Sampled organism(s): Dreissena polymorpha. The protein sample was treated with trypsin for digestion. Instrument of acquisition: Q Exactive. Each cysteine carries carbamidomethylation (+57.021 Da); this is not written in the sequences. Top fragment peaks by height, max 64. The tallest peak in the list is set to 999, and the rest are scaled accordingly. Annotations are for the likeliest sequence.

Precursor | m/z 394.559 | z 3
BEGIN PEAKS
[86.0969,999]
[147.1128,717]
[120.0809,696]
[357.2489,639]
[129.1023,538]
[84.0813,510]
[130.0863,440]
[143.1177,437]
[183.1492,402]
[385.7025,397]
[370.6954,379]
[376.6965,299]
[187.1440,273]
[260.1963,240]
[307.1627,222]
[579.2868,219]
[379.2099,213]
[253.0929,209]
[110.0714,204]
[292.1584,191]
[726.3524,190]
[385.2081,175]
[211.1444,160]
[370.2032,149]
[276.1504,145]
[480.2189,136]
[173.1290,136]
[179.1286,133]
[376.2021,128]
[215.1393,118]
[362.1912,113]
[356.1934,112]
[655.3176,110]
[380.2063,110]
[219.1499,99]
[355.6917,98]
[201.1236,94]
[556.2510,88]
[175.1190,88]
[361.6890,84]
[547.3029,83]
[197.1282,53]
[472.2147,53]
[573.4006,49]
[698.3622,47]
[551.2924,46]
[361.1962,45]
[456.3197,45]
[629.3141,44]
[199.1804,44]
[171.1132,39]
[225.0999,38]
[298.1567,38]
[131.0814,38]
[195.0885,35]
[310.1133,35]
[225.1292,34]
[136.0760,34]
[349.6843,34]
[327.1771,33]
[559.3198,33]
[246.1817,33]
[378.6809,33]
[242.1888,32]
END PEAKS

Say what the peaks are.
147.1128 -> y1 +K; 260.1963 -> y2 +L; 357.2489 -> y3 +P; 179.1286 -> y3 2+; 456.3197 -> y4 +V; 171.1132 -> b2 +GL; 480.2189 -> b5 +DHG; 579.2868 -> b6 +V; 726.3524 -> b7 +F; 129.1023 -> y1-H2O; 130.0863 -> y1-NH3; 143.1177 -> a2; 551.2924 -> a6; 698.3622 -> a7; 183.1492 -> int(PL-CO); 195.0885 -> int(HG); 197.1282 -> int(VP); 211.1444 -> int(PL); 225.0999 -> int(DH-CO); 253.0929 -> int(DH); 310.1133 -> int(DHG); 84.0813 -> Imm-K-NH3; 86.0969 -> Imm-L/I; 110.0714 -> Imm-H; 120.0809 -> Imm-F

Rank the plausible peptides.
GLDHGVFVPLK
Assignment confidence: confident, 99%

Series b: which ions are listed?
b2, b5, b6 and b7.

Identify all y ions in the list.
y1, y2, y3 and y4.

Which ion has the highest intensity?
You are looking at Imm-L/I at m/z 86.0969, which corresponds to the immonium ion of leucine or isoleucine.

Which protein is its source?
Extradiol ring-cleavage dioxygenase class III enzyme subunit B domain-containing protein (DPMN_004515, A0A9D4MQG6), residues 124 to 134.